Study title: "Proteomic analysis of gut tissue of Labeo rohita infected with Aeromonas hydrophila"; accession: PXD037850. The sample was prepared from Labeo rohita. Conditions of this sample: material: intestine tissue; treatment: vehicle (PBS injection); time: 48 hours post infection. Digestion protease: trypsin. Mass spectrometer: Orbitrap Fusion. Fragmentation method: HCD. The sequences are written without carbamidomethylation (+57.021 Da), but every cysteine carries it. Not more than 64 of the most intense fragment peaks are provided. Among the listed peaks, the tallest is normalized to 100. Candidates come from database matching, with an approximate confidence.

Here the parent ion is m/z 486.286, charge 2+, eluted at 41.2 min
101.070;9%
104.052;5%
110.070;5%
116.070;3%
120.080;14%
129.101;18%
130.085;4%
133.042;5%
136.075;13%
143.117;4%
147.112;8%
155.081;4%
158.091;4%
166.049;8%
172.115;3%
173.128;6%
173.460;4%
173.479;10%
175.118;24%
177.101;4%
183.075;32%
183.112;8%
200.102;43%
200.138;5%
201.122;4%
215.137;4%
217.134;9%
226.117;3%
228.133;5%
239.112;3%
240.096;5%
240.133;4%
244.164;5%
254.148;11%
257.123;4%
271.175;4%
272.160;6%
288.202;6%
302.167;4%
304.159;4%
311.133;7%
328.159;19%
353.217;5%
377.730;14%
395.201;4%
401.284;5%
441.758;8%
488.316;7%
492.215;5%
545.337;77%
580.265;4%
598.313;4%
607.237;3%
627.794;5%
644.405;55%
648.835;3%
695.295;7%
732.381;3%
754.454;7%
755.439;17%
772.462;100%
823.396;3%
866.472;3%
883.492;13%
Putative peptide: AQQVGSLLR
Est. probability: 99%
Calculated monoisotopic mass: 970.5560 Da; Bonds covered: 7 of 8; From protein: AP-2 complex subunit alpha-2-like isoform X5 (ROHU_015430, A0A498NQ62); Protein's organism: Labeo rohita; Measured neutral mass: 970.557 Da
What each peak is: 772.462 [y7] | 545.337 [y5] | 644.405 [y6] | 200.102 [b2] | 183.075 [b2-NH3] | 175.118 [y1] | 328.159 [b3] | 755.439 [y7-NH3] | 377.730 [y7-H2O²⁺] | 883.492 [y8-NH3] | 101.070 [imm Q] | 441.758 [y8-H2O²⁺] | 183.112 [SL-H2O internal] | 754.454 [y7-H2O] | 311.133 [b3-NH3] | 488.316 [y4] | 288.202 [y2] | 173.128 [SL-CO internal] | 200.138 [QV-CO internal] | 401.284 [y3] | 228.133 [QV internal] | 201.122 [SL internal] | 158.091 [y1-NH3] | 271.175 [y2-NH3] | 257.123 [QQ internal]